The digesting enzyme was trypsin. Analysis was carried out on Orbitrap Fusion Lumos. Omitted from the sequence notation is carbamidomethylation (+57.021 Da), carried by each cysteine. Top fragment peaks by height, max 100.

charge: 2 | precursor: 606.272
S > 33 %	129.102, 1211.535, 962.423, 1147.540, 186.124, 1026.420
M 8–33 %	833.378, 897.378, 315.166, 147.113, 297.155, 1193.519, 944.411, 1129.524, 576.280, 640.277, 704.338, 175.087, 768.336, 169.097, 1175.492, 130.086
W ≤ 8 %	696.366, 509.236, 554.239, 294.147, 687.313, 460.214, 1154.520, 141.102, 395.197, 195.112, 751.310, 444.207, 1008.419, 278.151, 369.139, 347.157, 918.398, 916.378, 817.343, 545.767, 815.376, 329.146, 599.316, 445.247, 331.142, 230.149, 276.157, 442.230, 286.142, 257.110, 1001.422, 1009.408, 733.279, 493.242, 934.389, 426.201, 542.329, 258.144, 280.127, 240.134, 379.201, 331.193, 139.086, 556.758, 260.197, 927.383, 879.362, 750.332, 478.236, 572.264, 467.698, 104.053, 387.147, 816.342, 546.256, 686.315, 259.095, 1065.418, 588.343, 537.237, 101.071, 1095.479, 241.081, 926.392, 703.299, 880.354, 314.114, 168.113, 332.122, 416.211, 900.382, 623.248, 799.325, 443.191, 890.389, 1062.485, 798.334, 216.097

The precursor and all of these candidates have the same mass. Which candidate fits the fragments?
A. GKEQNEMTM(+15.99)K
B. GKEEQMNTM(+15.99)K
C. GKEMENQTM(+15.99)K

GKEEQMNTM(+15.99)K (B).

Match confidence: highly likely
Ions assigned: immonium Q = 101.071, immonium M = 104.053, y1-H2O = 129.102, y1-NH3 = 130.086, y1 = 147.113, b2-H2O = 168.113, b2-NH3 = 169.097, b2 = 186.124, y2-CH4SO = 230.149, y2 = 294.147, b3-H2O = 297.155, b3 = 315.166, internal EEQ-H2O = 369.139, internal EEQ = 387.147, y3 = 395.197, a4 = 416.211, b4-H2O = 426.201, b4 = 444.207, y4 = 509.236, b5 = 572.264, y5-CH4SO = 576.280, y5-NH3 = 623.248, y5 = 640.277, b6 = 703.299, y6-CH4SO = 704.338, y6-H2O = 750.332, y6-NH3 = 751.310, y6 = 768.336, b7 = 817.343, y7-CH4SO = 833.378, y7-H2O = 879.362, y7-NH3 = 880.354, y7 = 897.378, b8-H2O = 900.382, b8 = 918.398, y8-CH4SO = 962.423, y8-H2O = 1008.419, y8 = 1026.420, b9 = 1065.418, y9 = 1154.520, prec = 1211.535